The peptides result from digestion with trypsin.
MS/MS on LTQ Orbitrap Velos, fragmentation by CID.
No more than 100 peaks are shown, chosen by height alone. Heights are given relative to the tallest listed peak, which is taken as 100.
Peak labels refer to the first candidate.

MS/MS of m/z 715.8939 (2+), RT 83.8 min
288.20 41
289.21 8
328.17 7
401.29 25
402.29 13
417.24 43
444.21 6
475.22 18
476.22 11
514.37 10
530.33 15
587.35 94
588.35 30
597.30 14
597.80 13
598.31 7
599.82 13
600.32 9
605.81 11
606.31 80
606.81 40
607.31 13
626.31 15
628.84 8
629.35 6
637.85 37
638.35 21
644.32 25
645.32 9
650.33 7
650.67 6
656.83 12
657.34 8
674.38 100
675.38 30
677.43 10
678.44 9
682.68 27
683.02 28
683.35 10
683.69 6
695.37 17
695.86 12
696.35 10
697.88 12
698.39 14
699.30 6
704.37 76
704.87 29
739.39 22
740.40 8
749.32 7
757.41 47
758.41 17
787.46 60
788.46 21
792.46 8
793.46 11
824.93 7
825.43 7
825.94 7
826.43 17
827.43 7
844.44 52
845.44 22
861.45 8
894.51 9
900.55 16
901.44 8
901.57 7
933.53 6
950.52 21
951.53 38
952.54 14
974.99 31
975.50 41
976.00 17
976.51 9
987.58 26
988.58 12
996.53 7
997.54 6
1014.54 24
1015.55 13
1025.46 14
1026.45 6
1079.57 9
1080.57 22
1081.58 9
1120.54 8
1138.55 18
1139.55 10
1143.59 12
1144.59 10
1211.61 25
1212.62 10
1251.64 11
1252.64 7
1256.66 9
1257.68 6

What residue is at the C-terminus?
Arginine (R)

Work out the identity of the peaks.
288.20 y2 +LR, 417.24 y3 +E, 530.33 y4 +L, 587.35 y5 +G, 674.38 y6 +S, 787.46 y7 +L, 900.55 y8 +L, 987.58 y9 +S, 637.85 y12²⁺ +TGE, 444.21 b5, 644.32 b7 +SL, 757.41 b8 +L, 844.44 b9 +S, 1014.54 b11 +GL, 1143.59 b12 +E, 1256.66 b13 +L, 628.84 y12-H2O²⁺, 626.31 b7-H2O, 739.39 b8-H2O, 826.43 b9-H2O, 996.53 b11-H2O, 289.21 y2+i, 588.35 y5+i, 629.35 y12-H2O²⁺+i, 638.35 y12²⁺+i, 645.32 b7+i, 675.38 y6+i, 758.41 b8+i, 788.46 y7+i, 827.43 b9-H2O+i, 845.44 b9+i, 988.58 y9+i, 997.54 b11-H2O+i, 1015.55 b11+i, 1144.59 b12+i, 1257.68 b13+i

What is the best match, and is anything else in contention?
GVTGESLLSGLELR (high, 99%)

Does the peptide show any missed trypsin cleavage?
Zero missed sites.

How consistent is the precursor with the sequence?
Theoretical m/z = 715.8961, thus error = -3.1 ppm.

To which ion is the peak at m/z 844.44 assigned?
Peak at m/z 844.44, assigned b9: the first 9 residues (GVTGESLLS), charge 1+.

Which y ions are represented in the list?
y2, y3, y4, y5, y6, y7, y8, y9 and y12.